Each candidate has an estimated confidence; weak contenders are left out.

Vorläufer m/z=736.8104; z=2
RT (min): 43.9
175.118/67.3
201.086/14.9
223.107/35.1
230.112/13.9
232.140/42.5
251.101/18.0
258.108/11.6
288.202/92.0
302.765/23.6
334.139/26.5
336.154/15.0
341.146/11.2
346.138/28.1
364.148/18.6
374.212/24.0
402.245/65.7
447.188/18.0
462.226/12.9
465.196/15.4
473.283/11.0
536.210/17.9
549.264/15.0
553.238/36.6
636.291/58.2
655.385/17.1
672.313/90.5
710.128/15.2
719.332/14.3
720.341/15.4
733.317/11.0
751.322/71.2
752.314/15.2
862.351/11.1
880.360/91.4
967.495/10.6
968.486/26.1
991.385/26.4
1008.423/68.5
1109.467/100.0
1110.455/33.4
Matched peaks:
m/z 175.118: y1
m/z 232.140: y2
m/z 462.226: y4
m/z 549.264: y5
m/z 636.291: y6
m/z 751.322: y7
m/z 880.360: y8
m/z 1008.423: y9
m/z 1109.467: y10
m/z 201.086: b2
m/z 364.148: b3
m/z 465.196: b4
m/z 733.317: y7-H2O
m/z 862.351: y8-H2O
m/z 991.385: y9-NH3
m/z 346.138: b3-H2O
m/z 447.188: b4-H2O
m/z 336.154: a3
m/z 223.107: int(SY-CO)
m/z 230.112: int(TQ)
m/z 251.101: int(SY)
m/z 258.108: int(QE)
Peptide candidates:
#1 [Acetyl]-ASYTQEDSSTEGR, 99%
Modified residues: acetylation on the N-terminus; Elemental formula: C58H89N17O28; Monoisotopic mass: 1471.6063 Da; Cleavages seen: 10 of 12; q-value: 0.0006; Source protein: RRM domain-containing protein (CHLRE_02g146200v5, A0A2K3E3P0); Protein's organism: Chlamydomonas reinhardtii; Neutral mass: 1471.606 Da; Residues whose order the peaks leave open: A1-S2, T10-E11

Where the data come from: Sampled organism(s): Chlamydomonas reinhardtii. Sample details: material: cells; extract: N-terminal peptides enriched by strong cation exchange; mix: wild type (light label) and metacaspase mutant (heavy label). Protease used: trypsin. The mass spectrometer used was Q Exactive HF, with HCD as the fragmentation method.